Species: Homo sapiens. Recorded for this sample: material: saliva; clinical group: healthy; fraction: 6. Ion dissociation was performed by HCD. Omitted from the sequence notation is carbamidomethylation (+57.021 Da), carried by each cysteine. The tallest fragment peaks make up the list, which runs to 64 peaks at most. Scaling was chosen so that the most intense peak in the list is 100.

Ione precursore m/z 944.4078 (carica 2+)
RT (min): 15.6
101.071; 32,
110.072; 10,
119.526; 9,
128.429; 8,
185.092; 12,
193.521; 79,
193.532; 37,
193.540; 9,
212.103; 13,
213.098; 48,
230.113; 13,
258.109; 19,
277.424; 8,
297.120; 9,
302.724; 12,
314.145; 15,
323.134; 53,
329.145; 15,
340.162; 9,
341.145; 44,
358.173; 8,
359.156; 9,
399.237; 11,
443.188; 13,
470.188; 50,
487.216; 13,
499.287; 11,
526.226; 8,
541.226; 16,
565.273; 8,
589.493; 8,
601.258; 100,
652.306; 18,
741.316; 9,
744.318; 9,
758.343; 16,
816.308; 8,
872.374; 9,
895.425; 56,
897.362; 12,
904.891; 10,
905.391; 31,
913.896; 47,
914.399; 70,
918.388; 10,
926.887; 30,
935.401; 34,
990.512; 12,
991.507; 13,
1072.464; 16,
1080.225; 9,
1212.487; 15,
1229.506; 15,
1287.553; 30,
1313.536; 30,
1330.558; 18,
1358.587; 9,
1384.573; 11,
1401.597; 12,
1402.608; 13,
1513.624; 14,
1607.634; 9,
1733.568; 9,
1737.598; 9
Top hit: QTQEATNDQNR[Deamidated]GTETHG
ID confidence: 95%
Backbone bonds with an ion: 10 of 16 | Protein: Cornulin (CRNN, Q9UBG3) | Residues: 256-272 | Neutral mass: 1886.801 Da
Fragment ions: a_1 = 101.071 | H immonium = 110.072 | b_2-H2O = 212.103 | y_2 = 213.098 | b_2 = 230.113 | QE internal = 258.109 | y_3 = 314.145 | QEA internal = 329.145 | b_3-H2O = 340.162 | b_3-NH3 = 341.145 | b_3 = 358.173 | TQE internal = 359.156 | y_4 = 443.188 | b_4-NH3 = 470.188 | b_4 = 487.216 | y_5-H2O = 526.226 | b_5-NH3 = 541.226 | y_6 = 601.258 | y_7-NH3 = 741.316 | y_7 = 758.343 | precursor-H2O(2+) = 935.401 | y_11-NH3 = 1212.487 | y_11 = 1229.506 | b_11 = 1287.553 | y_12-NH3 = 1313.536 | y_12 = 1330.558 | y_13-NH3 = 1384.573 | y_13 = 1401.597 | y_13 isotope = 1402.608 | y_14-NH3 = 1513.624